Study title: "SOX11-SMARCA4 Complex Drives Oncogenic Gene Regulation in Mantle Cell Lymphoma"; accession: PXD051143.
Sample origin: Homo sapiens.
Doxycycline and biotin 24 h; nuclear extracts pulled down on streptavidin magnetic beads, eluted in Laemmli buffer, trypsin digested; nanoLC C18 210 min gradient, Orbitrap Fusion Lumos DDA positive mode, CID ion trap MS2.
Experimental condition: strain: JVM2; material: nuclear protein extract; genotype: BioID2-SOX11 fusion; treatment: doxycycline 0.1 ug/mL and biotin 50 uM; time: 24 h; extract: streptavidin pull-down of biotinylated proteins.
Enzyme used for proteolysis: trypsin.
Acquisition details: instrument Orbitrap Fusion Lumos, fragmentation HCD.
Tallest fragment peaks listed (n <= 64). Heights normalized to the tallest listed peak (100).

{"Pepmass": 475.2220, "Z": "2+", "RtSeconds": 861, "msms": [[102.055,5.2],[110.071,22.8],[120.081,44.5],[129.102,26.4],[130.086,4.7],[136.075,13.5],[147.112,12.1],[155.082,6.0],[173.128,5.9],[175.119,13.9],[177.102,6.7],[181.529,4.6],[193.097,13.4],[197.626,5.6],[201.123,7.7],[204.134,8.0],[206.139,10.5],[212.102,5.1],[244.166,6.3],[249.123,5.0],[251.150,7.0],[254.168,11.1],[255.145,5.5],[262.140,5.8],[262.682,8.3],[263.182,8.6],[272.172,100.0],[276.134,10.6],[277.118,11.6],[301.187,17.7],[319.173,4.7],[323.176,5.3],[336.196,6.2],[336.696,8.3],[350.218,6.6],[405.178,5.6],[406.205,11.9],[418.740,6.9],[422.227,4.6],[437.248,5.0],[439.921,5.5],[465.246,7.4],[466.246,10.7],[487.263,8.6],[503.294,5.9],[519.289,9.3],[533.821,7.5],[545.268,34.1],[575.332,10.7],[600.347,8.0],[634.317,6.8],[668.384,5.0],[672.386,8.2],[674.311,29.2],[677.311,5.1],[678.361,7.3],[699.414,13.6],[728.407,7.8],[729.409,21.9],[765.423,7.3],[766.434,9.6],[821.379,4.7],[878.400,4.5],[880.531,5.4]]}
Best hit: AGFEASDPR - very strong, 99%
Explained intensity: 36%; Bonds covered: 6 of 8; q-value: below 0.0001; From protein: Transcription initiation factor TFIID subunit 10 (TAF10, Q12962); Residues: 142-150
Assigned peaks:
* 102.055 = immonium E
* 120.081 = immonium F
* 175.119 = y(1)
* 255.145 = y(2)-NH3
* 272.172 = y(2)
* 276.134 = b(3)
* 405.178 = b(4)
* 545.268 = y(5)
* 674.311 = y(6)
* 821.379 = y(7)
* 878.400 = y(8)
Likely also present: SKESGSTLDLSGSR [z=3] - y(3) 319.173, y(4) 406.205, y(5) 519.289, y(6) 634.317, b(7) 677.311